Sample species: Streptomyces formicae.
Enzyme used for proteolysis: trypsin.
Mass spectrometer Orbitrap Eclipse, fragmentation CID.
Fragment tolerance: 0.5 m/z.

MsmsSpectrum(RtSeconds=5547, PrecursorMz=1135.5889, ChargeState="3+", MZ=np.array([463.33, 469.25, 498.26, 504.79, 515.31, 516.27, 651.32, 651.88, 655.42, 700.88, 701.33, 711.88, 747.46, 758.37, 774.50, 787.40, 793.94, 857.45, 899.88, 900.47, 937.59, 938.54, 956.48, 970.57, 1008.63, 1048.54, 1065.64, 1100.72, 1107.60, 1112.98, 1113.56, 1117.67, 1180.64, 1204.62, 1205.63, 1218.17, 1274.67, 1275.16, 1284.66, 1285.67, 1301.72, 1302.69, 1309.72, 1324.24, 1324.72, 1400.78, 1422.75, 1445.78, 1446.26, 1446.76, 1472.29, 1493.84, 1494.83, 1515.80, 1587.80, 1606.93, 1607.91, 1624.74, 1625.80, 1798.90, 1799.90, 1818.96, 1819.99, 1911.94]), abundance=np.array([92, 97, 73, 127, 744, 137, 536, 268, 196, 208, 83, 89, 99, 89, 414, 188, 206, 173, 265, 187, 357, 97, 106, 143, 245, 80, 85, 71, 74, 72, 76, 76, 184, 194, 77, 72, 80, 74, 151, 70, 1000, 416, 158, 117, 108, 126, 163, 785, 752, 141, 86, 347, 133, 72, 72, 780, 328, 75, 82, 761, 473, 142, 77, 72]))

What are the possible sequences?
(+304.21)-GTPTLYAGDELALPDADVPPHLVQDPWGR
How sure: 0.99
Other contenders: none in contention

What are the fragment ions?
463.33 (b2) | 498.26 (y4-NH3) | 504.79 (b7^2) | 515.31 (y4) | 516.27 (y4 isotope) | 651.32 (y11^2) | 655.42 (b10^2) | 700.88 (y12^2) | 711.88 (b11^2) | 747.46 (b12^2) | 758.37 (y6) | 774.50 (b5) | 793.94 (y14^2) | 857.45 (y7) | 899.88 (y16^2) | 937.59 (b6) | 938.54 (b6 isotope) | 956.48 (y17^2) | 970.57 (y8) | 1008.63 (b7) | 1048.54 (y19^2) | 1065.64 (b8) | 1107.60 (y9) | 1113.56 (y20^2) | 1180.64 (b9) | 1204.62 (y10) | 1205.63 (y10 isotope) | 1218.17 (b21^2) | 1274.67 (b22^2) | 1284.66 (y11-NH3) | 1285.67 (y11-NH3 isotope) | 1301.72 (y11) | 1302.69 (y11 isotope) | 1309.72 (b10) | 1324.24 (b23^2) | 1400.78 (y12) | 1422.75 (b11) | 1445.78 (b25^2) | 1493.84 (b12) | 1494.83 (b12 isotope) | 1515.80 (y13) | 1587.80 (b27^2) | 1606.93 (b13) | 1607.91 (b13 isotope) | 1798.90 (y16) | 1799.90 (y16 isotope) | 1818.96 (b15) | 1819.99 (b15 isotope) | 1911.94 (y17)

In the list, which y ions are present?
y4, y6, y7, y8, y9, y10, y11, y12, y13, y14, y16, y17, y19 and y20.

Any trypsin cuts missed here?
Missed cleavages: none.